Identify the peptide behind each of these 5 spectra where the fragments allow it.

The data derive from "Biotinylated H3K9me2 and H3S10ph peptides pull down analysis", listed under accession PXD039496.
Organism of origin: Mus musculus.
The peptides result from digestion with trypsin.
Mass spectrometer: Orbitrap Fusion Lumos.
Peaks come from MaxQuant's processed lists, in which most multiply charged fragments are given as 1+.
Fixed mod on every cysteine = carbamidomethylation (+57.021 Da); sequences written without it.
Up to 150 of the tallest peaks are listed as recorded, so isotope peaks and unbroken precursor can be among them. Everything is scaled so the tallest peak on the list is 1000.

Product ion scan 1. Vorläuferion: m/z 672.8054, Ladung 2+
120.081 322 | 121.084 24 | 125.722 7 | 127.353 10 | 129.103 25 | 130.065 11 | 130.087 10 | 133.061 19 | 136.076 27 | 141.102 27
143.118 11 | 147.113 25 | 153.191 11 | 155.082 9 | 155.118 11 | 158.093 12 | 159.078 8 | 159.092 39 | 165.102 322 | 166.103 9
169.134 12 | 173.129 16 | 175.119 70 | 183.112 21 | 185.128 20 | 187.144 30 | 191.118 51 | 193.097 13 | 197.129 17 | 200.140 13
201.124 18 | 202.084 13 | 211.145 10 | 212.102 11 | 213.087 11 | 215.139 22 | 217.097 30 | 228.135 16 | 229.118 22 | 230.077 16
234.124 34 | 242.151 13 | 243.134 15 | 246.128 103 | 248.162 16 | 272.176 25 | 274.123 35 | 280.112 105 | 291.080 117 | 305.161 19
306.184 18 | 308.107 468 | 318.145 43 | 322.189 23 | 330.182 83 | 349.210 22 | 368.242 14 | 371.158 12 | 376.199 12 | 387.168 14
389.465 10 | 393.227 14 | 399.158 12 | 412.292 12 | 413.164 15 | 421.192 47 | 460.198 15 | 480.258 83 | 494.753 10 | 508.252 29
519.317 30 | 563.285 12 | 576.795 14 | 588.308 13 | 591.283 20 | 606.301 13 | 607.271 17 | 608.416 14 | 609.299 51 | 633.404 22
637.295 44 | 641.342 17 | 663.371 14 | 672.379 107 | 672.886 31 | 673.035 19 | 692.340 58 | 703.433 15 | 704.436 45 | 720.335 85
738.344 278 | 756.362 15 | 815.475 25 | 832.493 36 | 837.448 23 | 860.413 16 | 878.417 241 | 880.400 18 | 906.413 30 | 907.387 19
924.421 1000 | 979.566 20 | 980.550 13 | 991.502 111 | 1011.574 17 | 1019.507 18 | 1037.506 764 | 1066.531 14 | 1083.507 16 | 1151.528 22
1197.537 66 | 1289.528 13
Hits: {"FCIWT(+27.99)ESAFR": "50%", "FCIWTES(+27.99)AFR": "35%"}
Localization is not certain.
Peak annotations (first sequence):
120.081	imm(F)
121.084	imm(F) 13C
158.093	y1-NH3
159.078	int SA
159.092	imm(W)
175.119	y1
246.128	int CI-CO
274.123	int CI
280.112	a2
305.161	y2-NH3
308.107	b2
322.189	y2
376.199	y3-NH3
393.227	y3
421.192	b3
480.258	y4
607.271	b4
609.299	y5
720.335	y6-H2O
738.344	y6
906.413	y7-H2O
907.387	y7-NH3
924.421	y7
1019.507	y8-H2O
1037.506	y8
1197.537	y9

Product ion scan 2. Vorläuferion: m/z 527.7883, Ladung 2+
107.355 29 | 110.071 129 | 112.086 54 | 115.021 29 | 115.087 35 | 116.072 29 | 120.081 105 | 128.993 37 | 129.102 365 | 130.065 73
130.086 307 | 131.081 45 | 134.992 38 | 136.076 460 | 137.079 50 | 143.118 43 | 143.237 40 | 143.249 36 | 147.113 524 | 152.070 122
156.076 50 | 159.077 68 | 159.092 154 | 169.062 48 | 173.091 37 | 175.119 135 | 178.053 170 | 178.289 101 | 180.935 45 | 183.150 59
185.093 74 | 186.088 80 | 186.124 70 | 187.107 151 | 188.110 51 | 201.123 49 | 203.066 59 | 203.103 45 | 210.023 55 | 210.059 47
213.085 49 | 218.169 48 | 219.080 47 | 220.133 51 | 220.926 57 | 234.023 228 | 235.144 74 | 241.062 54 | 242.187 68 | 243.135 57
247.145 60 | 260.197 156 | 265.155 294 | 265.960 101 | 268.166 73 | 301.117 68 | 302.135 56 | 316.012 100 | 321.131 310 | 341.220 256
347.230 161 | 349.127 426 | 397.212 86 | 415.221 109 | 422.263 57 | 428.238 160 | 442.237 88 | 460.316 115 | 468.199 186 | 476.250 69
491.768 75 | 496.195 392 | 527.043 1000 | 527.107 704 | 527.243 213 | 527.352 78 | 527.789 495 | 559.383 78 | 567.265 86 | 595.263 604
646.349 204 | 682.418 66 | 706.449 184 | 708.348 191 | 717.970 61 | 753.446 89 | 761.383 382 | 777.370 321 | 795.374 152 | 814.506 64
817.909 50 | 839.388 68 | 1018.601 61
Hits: {"N(-17.03)GGHFVISIK": "70%"}
Peak annotations:
110.071	imm(H)
120.081	imm(F)
129.102	y1-H2O
130.086	y1-NH3
147.113	y1
242.187	y2-H2O
260.197	y2
321.131	a4
347.230	y3
349.127	b4
422.263	y7++
460.316	y4
468.199	a5
496.195	b5
527.789	prec++
559.383	y5
567.265	a6
595.263	b6
706.449	y6
708.348	b7
777.370	b8-H2O
795.374	b8

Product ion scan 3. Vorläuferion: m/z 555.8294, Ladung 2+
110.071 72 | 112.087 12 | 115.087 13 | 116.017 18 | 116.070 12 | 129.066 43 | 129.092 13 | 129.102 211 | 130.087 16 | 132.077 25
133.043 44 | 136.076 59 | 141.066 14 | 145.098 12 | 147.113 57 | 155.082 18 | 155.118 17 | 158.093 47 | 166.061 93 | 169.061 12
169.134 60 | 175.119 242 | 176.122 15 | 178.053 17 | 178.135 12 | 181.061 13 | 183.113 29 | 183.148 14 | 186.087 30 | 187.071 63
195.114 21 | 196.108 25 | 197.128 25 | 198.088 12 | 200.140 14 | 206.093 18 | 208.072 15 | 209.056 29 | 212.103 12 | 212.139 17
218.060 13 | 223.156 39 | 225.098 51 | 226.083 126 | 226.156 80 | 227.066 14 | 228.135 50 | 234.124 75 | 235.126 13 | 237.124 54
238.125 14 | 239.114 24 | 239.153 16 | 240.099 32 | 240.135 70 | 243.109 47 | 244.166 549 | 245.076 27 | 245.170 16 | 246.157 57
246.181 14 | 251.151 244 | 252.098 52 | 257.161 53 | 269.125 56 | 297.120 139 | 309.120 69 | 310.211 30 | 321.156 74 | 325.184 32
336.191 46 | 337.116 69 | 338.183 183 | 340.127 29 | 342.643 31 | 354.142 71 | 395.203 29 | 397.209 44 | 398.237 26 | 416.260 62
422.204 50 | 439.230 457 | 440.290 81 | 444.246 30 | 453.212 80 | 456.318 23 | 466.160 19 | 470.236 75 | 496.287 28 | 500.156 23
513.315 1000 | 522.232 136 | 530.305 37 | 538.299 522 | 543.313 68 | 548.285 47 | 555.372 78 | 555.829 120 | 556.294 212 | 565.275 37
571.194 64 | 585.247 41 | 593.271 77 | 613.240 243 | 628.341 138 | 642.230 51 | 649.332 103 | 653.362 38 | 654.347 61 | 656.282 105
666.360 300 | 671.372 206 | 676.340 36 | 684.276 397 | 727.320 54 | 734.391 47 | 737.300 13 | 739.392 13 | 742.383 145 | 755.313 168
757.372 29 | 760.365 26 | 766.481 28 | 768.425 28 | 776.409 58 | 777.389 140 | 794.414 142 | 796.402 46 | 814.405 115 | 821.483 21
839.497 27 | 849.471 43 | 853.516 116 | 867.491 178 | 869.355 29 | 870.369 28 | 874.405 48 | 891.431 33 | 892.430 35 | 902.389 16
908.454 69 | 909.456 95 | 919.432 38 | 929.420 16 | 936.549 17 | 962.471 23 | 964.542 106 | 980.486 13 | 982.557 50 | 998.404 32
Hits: {"KT(+27.99)SVVQPVPK": "90%"}
Chemical formula: C50H87N13O15
Mass error: -0.2 ppm
Residues whose order the peaks leave open: none
Peak annotations:
129.102	y1-H2O
130.087	y1-NH3
147.113	y1
226.156	y2-H2O
240.135	b2-H2O
244.166	y2
245.170	y2 13C
336.191	b6++
440.290	y4
444.246	b4
543.313	b5
555.829	prec++
653.362	b6-H2O
654.347	b6-NH3
671.372	b6
766.481	y7
768.425	b7
839.497	a8
853.516	y8
867.491	b8
936.549	a9
964.542	b9
982.557	y9

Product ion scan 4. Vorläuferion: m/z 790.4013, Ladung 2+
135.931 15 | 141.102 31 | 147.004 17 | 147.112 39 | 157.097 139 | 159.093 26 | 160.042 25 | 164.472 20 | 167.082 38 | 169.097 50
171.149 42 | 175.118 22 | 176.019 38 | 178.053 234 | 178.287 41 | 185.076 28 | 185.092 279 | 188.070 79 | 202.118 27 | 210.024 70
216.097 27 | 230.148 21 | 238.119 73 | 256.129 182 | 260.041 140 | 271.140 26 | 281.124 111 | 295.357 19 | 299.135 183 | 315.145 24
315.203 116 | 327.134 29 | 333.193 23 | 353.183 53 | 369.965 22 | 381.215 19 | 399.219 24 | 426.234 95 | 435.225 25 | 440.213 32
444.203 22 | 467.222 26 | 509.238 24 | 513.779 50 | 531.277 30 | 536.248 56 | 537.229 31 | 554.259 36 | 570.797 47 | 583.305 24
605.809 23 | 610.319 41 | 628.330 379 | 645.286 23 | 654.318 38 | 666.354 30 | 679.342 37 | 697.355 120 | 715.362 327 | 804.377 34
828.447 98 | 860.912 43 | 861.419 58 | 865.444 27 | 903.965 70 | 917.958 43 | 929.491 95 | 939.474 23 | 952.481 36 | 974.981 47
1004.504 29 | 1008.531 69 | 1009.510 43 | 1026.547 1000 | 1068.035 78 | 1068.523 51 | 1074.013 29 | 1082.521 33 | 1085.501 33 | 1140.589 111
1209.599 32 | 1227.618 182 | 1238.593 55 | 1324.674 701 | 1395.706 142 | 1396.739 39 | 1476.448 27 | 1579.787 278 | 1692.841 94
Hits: {"SPAPSNPTLSPST(+27.99)PAK": "60%", "SPAPSNPTLSPS(+27.99)TPAK": "30%"}
Localization is not certain.
Peak annotations (first sequence):
141.102	int PA-CO
147.112	y1
157.097	a2
167.082	b2-H2O
169.097	int PA
185.092	b2
238.119	b3-H2O
256.129	b3
281.124	int PSN-H2O
299.135	int PSN
315.203	y3
353.183	b4
426.234	y4-H2O
440.213	b5
467.222	int PAPSN
513.779	y10++
531.277	y5
536.248	b6-H2O
537.229	b6-NH3
554.259	b6
570.797	y11++
583.305	int PTLSPS
610.319	y6-H2O
628.330	y6
697.355	y7-H2O
715.362	y7
828.447	y8
865.444	b9
929.491	y9
952.481	b10
1008.531	y10-H2O
1009.510	y10-NH3
1026.547	y10
1140.589	y11
1209.599	y12-H2O
1227.618	y12
1324.674	y13
1395.706	y14
1579.787	prec

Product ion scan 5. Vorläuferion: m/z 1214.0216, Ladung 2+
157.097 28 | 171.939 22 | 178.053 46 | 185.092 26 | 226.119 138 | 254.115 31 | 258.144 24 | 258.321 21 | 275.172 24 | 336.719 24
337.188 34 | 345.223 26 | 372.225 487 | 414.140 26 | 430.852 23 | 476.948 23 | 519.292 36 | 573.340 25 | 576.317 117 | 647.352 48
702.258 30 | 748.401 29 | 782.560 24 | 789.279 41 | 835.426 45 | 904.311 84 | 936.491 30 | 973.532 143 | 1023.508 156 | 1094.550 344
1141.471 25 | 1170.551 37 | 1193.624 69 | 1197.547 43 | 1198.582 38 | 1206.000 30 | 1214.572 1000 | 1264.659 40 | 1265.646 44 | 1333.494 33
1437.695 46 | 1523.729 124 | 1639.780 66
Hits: {"SPSCS(+27.99)NQDSGDAVASTSTAGFPQK": "80%"}
Peak annotations:
157.097	a2
185.092	b2
226.119	int PQ
254.115	b3-H2O
258.144	y2-NH3
275.172	y2
372.225	y3
414.140	b4-H2O
519.292	y4
576.317	y5
647.352	y6
748.401	y7
789.279	b7
835.426	y8
904.311	b8
936.491	y9
1023.508	y10
1094.550	y11
1193.624	y12
1264.659	y13
1333.494	b13
1523.729	y16